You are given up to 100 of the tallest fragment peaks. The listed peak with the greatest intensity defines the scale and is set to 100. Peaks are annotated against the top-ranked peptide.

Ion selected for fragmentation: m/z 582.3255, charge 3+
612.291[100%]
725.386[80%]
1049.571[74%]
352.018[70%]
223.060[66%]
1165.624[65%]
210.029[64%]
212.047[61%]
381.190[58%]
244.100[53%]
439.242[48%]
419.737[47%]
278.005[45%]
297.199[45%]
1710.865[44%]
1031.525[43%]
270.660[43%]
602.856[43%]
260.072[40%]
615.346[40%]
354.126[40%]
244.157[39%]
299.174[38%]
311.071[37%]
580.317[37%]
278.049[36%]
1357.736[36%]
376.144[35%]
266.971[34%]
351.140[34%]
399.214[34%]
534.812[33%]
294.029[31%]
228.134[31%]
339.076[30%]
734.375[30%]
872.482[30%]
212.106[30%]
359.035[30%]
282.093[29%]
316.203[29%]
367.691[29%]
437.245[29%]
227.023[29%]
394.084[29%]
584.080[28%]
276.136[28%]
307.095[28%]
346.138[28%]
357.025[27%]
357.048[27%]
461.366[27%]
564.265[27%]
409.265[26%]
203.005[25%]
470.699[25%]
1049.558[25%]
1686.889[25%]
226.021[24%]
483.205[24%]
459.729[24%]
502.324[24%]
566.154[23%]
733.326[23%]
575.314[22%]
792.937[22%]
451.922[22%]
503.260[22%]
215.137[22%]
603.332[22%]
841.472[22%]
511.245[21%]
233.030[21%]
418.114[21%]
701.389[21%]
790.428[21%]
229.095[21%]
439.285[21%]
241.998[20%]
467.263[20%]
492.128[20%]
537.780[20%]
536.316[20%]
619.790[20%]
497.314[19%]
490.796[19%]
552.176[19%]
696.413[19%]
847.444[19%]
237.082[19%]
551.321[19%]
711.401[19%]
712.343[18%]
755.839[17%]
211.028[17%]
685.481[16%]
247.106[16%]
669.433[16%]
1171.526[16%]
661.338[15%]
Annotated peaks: 612.291 [y6], 725.386 [y7], 419.737 [y8(2+)], 1049.558 [y10], 603.332 [y12(2+)], 696.413 [b7], 580.317 [b6-17]
Candidate peptides:
* ALLQNGVPNILSSSGFK (confidence 0.90)
PTMs: none
Chemical formula: C78H129N21O24
Theoretical neutral mass: 1743.9519 Da
Error: +1.6 ppm
Share of listed intensity explained: 10%
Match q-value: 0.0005
Protein match: Small ribosomal subunit protein mS42 (RSM26, P47141)
Protein positions: 19-35
Order not fixed by the main ion series: A1-N5, G6-V7, P8-N9, S12-K17

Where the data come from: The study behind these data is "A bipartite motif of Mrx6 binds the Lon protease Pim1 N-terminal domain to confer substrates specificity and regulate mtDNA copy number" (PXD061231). The sample originates from Saccharomyces cerevisiae. The sample: material: mitochondria. The peptides result from digestion with trypsin. Instrument of acquisition: impact II. Fragment peaks have been charge-reduced to 1+ wherever their charge could be determined.